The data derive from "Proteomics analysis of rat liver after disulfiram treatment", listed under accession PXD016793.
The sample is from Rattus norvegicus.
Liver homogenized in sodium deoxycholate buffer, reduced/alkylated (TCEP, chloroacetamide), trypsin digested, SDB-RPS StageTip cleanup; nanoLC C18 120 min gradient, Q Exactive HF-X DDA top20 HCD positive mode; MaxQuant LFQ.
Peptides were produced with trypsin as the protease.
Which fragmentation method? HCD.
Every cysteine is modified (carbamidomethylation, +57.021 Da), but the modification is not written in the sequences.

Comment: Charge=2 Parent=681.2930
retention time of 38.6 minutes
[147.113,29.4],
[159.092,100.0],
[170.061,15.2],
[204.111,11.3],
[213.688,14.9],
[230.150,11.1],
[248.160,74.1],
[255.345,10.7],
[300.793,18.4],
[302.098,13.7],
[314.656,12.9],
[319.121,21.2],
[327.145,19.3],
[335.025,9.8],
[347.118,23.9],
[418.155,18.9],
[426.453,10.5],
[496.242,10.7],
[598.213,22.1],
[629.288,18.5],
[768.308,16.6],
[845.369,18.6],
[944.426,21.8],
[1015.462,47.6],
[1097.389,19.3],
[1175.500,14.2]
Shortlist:
* WCAVSEHEN[+0.9840]TK, almost certain, 99%
Modified residues: deamidation on N9
Calculated mass: 1360.5718 Da
Error: -0.2 ppm
Explained intensity: 69%
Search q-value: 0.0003
Precursor neutral mass: 1360.571 Da
Order not shown by the fragments: S5-E6, H7-N9
Fragment matches: 147.113 = y1+; 159.092 = imm W; 230.150 = y2-H2O+; 248.160 = y2+; 319.121 = a2+; 347.118 = b2+; 418.155 = b3+; 629.288 = y5+; 845.369 = y7+; 944.426 = y8+; 1015.462 = y9+; 1097.389 = b9-NH3+; 1175.500 = y10+